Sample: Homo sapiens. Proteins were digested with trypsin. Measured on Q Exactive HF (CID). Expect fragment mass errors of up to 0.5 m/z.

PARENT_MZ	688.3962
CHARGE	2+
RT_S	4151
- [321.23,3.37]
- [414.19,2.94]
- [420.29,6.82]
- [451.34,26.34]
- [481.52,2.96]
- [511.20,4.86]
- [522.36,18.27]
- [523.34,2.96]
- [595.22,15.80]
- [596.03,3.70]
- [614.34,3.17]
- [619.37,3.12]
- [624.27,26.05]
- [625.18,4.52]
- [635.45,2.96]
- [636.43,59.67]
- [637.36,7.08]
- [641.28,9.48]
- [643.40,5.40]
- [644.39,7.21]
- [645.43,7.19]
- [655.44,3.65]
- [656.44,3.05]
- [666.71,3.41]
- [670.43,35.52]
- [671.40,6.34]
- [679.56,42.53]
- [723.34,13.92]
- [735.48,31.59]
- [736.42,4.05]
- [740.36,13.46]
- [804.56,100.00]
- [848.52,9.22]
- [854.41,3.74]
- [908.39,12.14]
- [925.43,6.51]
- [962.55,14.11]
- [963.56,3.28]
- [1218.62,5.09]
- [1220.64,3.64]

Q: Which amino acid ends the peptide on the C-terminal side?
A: That is lysine (K).

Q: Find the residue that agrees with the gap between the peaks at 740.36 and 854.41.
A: Taking the difference yields 114.05, in agreement with asparagine (N), residue mass 114.04.

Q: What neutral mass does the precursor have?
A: From (m/z − 1.00728) × 2 we get 1374.778 Da.

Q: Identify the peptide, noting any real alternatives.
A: QADVNLVNAK[TMTpro]
Est. probability: 0.99

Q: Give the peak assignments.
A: y1 (451.34), y2 (522.36), y3 (636.43), y4 (735.48), y5 (848.52), y6 (962.55), b4 (414.19), b6 (641.28), b7 (740.36), b8 (854.41), b9 (925.43), y3-NH3 (619.37), b5-NH3 (511.20), b6-NH3 (624.27), b7-NH3 (723.34), b9-NH3 (908.39), p-H2O 2+ (679.56), y2 isotope (523.34), b6-NH3 isotope (625.18), y3 isotope (637.36), y4 isotope (736.42), y6 isotope (963.56)

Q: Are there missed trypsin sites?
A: None were missed.

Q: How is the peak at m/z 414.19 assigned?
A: Ion: b4. m/z: 414.19. Corresponds to the first 4 residues (QADV), charge 1+.

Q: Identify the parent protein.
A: D-3-phosphoglycerate dehydrogenase (PHGDH, O43175), residues 385 to 394.